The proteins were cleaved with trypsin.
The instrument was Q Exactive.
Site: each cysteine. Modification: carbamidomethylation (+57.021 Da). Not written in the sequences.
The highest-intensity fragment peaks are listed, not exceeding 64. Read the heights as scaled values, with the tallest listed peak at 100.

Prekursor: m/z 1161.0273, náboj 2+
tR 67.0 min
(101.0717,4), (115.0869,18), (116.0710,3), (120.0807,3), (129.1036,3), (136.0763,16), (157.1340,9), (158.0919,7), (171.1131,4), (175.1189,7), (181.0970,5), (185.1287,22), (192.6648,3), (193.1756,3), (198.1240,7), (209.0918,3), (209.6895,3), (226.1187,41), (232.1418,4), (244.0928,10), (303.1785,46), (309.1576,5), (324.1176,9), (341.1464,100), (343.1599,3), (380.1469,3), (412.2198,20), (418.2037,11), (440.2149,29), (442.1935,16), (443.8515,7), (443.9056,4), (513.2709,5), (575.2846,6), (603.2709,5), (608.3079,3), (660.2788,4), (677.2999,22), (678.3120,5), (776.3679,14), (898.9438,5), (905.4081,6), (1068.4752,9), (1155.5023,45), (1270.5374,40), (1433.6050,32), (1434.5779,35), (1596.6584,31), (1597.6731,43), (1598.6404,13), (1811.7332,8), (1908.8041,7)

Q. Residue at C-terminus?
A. R, arginine.

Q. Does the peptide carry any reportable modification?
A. None to report.

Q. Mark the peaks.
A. 101.0717: immonium Q | 136.0763: immonium Y | 157.1340: a2 | 158.0919: y1-NH3 | 175.1189: y1 | 185.1287: b2 | 198.1240: internal PQ-CO | 226.1187: internal PQ | 232.1418: y2 | 244.0928: internal QD | 303.1785: y3 | 341.1464: internal PQD | 343.1599: internal QDV | 380.1469: internal SYE | 418.2037: y4 | 440.2149: internal PQDV | 442.1935: internal TPQD | 608.3079: b6-H2O | 660.2788: y6-NH3 | 677.2999: y6 | 776.3679: y7 | 905.4081: y8 | 1068.4752: y9 | 1155.5023: y10 | 1270.5374: y11 | 1433.6050: y12 | 1596.6584: y13 | 1597.6731: y13 isotope

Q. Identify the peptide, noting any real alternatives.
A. LATPQDVYYDSYEVMQDAGR
Chance of being right: 0.99